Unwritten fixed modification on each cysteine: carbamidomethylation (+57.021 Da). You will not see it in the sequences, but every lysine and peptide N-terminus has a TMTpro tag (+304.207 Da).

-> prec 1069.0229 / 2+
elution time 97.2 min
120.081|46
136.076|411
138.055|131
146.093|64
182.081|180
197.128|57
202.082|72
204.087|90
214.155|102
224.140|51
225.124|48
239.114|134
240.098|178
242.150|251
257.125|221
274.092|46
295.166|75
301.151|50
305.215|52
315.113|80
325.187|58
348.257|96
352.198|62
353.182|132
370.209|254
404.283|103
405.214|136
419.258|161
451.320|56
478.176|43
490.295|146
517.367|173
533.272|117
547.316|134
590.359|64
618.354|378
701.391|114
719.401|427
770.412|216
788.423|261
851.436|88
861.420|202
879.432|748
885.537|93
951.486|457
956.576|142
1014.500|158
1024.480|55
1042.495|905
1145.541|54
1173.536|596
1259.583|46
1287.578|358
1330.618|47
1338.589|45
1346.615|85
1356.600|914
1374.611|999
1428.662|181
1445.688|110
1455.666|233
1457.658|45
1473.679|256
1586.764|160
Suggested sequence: NAGATCYMNSVIQQLY (very high)
Elemental formula: C86[13C]7H146N22[15N]2O29S2
Calculated monoisotopic mass: 2136.0305 Da
Bond coverage: 14 of 15
Cleavage: one end was not made by the enzyme
Order not fixed by the main ion series: none
Matched peaks: 136.08 Imm-Y, 182.08 y1, 202.08 int(NS), 214.16 int(IQ-CO), 242.15 int(IQ), 257.13 int(QQ), 295.17 y2, 301.15 int(NSV), 305.22 whole tag, 370.21 int(IQQ), 405.21 y3-H2O, 419.26 b1, 490.30 b2, 533.27 y4-H2O, 547.32 b3, 590.36 a4, 618.35 b4, 701.39 b5-H2O, 719.40 b5, 851.44 a6, 861.42 b6-H2O, 879.43 b6, 1014.50 a7, 1024.48 b7-H2O, 1042.50 b7, 1145.54 a8, 1173.54 b8, 1259.58 a9, 1287.58 b9, 1346.62 a10, 1356.60 b10-H2O, 1374.61 b10, 1445.69 a11, 1455.67 b11-H2O, 1473.68 b11, 1586.76 b12

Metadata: Source organism: Rattus norvegicus. Recorded for this sample: material: hippocampus; time: aged (70 weeks old at start); tmt mix: ethanol gavage and water gavage rats; fraction: 6. The enzyme used for digestion was trypsin. MS used: Q Exactive HF.